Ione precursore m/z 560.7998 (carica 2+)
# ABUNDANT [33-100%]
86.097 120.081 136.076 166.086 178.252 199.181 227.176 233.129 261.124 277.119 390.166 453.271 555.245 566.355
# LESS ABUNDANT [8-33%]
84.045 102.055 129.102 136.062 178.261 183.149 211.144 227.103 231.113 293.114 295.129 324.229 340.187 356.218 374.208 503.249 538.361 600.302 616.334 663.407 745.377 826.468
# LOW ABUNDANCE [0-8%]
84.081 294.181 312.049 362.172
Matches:
#1 LLEPIPYEF	0.99
Protein: Large ribosomal subunit protein eL21 (RPL21, P46778) | Organism: Homo sapiens | Observed mass: 1119.585 Da | Specificity: one end was not made by the enzyme
Peak labels: 84.045 is E-H2O immonium, 86.097 is L/I immonium, 102.055 is E immonium, 120.081 is F immonium, 136.076 is Y immonium, 166.086 is y1, 183.149 is internal PI-CO, 199.181 is a2, 211.144 is internal PI, 227.103 is internal EP, 227.176 is b2, 233.129 is internal PY-CO, 261.124 is internal PY, 277.119 is y2-H2O, 293.114 is internal YE, 295.129 is y2, 340.187 is internal LEP, 356.218 is b3, 374.208 is internal IPY, 390.166 is internal PYE, 453.271 is b4, 503.249 is internal IPYE, 538.361 is a5, 555.245 is y4, 566.355 is b5, 600.302 is internal PIPYE, 663.407 is b6, 826.468 is b7

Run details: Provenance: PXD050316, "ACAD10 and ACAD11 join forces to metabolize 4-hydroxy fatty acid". Organism of origin: Homo sapiens. Sample conditions: material: cell lysate affinity pull-down; extract: anti-HA pull-down. The protease used was Glu-C. Mass spectrometer Orbitrap Fusion Lumos, fragmentation HCD.